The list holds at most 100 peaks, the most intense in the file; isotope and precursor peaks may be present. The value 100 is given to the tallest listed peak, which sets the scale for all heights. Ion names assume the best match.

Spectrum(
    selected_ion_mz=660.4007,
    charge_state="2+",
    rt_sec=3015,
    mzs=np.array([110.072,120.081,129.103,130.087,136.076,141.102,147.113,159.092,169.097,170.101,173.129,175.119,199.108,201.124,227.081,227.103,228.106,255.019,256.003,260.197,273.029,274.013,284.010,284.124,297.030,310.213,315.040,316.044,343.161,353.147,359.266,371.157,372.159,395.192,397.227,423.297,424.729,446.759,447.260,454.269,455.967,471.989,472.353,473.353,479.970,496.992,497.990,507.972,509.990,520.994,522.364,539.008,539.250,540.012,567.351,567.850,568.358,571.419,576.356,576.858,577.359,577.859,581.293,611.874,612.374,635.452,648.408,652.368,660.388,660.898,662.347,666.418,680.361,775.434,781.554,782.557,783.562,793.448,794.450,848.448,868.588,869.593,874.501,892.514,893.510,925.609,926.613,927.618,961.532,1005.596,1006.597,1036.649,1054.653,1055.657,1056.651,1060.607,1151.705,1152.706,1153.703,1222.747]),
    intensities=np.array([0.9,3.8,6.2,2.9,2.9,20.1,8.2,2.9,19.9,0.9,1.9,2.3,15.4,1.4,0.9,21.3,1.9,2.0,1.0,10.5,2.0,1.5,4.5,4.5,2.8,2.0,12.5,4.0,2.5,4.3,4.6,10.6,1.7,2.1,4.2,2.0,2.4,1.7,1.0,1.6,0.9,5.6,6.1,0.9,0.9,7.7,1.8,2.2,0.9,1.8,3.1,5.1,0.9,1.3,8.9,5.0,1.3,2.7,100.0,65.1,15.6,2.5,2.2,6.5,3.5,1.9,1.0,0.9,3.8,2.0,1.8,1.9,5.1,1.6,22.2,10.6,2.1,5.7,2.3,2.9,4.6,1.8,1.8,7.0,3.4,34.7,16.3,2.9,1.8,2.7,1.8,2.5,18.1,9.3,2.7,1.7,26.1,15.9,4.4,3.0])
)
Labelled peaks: 147.113 (y1), 260.197 (y2), 359.266 (y3), 472.353 (y4), 571.419 (y5), 781.554 (y7), 868.588 (y8), 925.609 (y9), 1054.653 (y10), 1151.705 (y11), 576.356 (y11^2), 1222.747 (y12), 611.874 (y12^2), 169.097 (b2), 395.192 (b4), 539.250 (b6), 848.448 (b9), 961.532 (b10), 1060.607 (b11), 129.103 (y1-18), 130.087 (y1-17), 1036.649 (y10-18), 567.351 (y11-18^2), 141.102 (a2), 199.108 (int PE-28), 227.103 (int PE), 284.124 (int PEG), 310.213 (int PLV), 371.157 (int PEGS), 423.297 (int PLVL), 522.364 (int PLVLV), 581.293 (int PEGSPL), 635.452 (int PLVLVL), 170.101 (b2 isotope), 228.106 (int PE isotope), 372.159 (int PEGS isotope), 473.353 (y4 isotope), 567.850 (y11-18^2 isotope), 576.858 (y11^2 isotope), 577.359 (y11^2 2nd isotope), 577.859 (y11^2 3rd isotope), 612.374 (y12^2 isotope), 782.557 (y7 isotope), 783.562 (y7 2nd isotope), 869.593 (y8 isotope), 926.613 (y9 isotope), 927.618 (y9 2nd isotope), 1055.657 (y10 isotope), 1056.651 (y10 2nd isotope), 1152.706 (y11 isotope), 1153.703 (y11 2nd isotope)
Putative IDs: {"PAPEGSPLVLVLK": "confident, 99%"}
Calculated mass: 1318.7860 Da
Precursor mass error: +0.6 ppm
Explained intensity: 80%
Bond coverage: 11 of 12
Protein match: Phosphatidylinositol 4-phosphate 5-kinase-like protein 1 (PIP5KL1, Q5T9C9)
Protein positions: 231-243

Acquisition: Sample origin: Homo sapiens. Which fragmentation method? HCD.